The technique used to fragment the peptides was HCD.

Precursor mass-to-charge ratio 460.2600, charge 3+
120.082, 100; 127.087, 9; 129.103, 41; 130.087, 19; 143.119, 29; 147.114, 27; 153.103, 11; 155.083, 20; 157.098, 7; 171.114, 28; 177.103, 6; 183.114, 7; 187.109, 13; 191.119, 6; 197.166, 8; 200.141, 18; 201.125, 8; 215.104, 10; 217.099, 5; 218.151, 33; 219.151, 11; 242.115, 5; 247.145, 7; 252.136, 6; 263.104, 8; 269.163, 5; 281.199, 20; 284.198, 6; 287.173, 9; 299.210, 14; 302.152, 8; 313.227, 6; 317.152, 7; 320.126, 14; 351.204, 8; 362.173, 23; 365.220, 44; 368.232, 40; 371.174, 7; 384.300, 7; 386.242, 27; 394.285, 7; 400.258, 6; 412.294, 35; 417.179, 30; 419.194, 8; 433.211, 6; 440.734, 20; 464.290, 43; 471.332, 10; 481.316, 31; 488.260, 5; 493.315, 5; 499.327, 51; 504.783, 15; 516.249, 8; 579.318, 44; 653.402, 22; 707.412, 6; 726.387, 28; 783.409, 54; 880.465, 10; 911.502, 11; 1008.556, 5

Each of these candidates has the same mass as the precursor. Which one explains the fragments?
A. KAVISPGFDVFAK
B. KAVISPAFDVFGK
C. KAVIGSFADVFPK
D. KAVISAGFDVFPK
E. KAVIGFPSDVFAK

Answer: A

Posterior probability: 90%
Peak annotations: F immonium at 120.08; internal PG-CO at 127.09; y(1)-H2O at 129.10; y(1)-NH3 at 130.09; internal AV-CO at 143.12; y(1) at 147.11; internal PG at 155.08; internal AV at 171.11; y(3)++ at 183.11; internal DV-CO at 187.11; b(2) at 200.14; y(2)-NH3 at 201.13; internal DV at 215.10; y(2) at 218.15; internal VF-CO at 219.15; internal SPG at 242.12; internal VF at 247.15; internal FD at 263.10; b(3)-H2O at 281.20; internal AVI at 284.20; b(3) at 299.21; internal PGF at 302.15; internal GFD at 320.13; internal FDV at 362.17; y(3) at 365.22; a(4) at 384.30; b(4)-H2O at 394.29; b(4) at 412.29; internal PGFD at 417.18; internal GFDV at 419.19; internal DVFA at 433.21; y(8)++ at 440.73; y(4) at 464.29; a(5) at 471.33; b(5)-H2O at 481.32; b(5) at 499.33; internal PGFDV at 516.25; y(5) at 579.32; b(7) at 653.40; y(6) at 726.39; y(7) at 783.41; y(8) at 880.47